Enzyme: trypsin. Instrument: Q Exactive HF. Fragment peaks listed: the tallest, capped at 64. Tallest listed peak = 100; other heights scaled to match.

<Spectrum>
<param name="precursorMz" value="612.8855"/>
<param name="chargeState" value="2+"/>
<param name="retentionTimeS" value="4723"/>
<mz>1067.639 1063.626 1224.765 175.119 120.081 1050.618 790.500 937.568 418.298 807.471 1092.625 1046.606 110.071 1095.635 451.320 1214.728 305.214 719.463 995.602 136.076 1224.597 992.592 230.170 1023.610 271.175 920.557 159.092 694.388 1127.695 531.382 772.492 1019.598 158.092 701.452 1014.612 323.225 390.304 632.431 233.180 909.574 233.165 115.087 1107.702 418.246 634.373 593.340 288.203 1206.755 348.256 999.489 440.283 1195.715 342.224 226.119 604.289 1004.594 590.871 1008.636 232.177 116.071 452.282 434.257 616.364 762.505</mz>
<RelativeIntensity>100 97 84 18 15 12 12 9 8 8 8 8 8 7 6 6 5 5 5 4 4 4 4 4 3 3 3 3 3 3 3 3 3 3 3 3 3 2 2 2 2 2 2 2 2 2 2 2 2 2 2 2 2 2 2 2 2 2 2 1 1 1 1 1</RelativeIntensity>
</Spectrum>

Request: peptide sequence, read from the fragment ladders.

Charge 2+ and m/z 612.8855 put the neutral mass of the precursor at 1223.756 Da.

Start at 19.018 (water plus a proton) and follow the y series from the C-terminus:
y1 175.119: +156.101 = R
y2 288.203: +113.084 = L/I
y ion 593.340: +305.137 = a gap (residues unknown)
y ion 694.388: +101.048 = T
y ion 807.471: +113.083 = L/I
From the final y ion to the full peptide (MH+): 417.29 = L/I with the terminal +304.21

b ladder as read from the N-terminus, with a proton (1.007) as the base:
b1 418.298: +417.291 = L/I with the terminal +304.21
b2 531.382: +113.084 = L/I
b3 632.431: +101.049 = T
b4 719.463: +87.032 = S
b5 790.500: +71.037 = A
b6 937.568: +147.068 = F
Last b -> MH+ - H2O (whole peptide): 269.19 = a gap (could be L/I + R, in either order)

The spectrum is assigned to [+304.2071]-LLTSAFIR, calculated mass 1223.756 Da. The ladders do not distinguish L from I.

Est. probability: 0.99
Fragment matches: y1+ at 175.119, y2+ at 288.203, y5+ at 593.340, y6+ at 694.388, y7+ at 807.471, b1+ at 418.298, b2+ at 531.382, b3+ at 632.431, b4+ at 719.463, b5+ at 790.500, b6+ at 937.568, y1-NH3+ at 158.092, y2-NH3+ at 271.175, y3-NH3+ at 418.246, b4-H2O+ at 701.452, b5-H2O+ at 772.492, a1+ at 390.304, a5+ at 762.505, a6+ at 909.574, precursor+ at 1224.765, immonium F at 120.081, whole tag at 305.214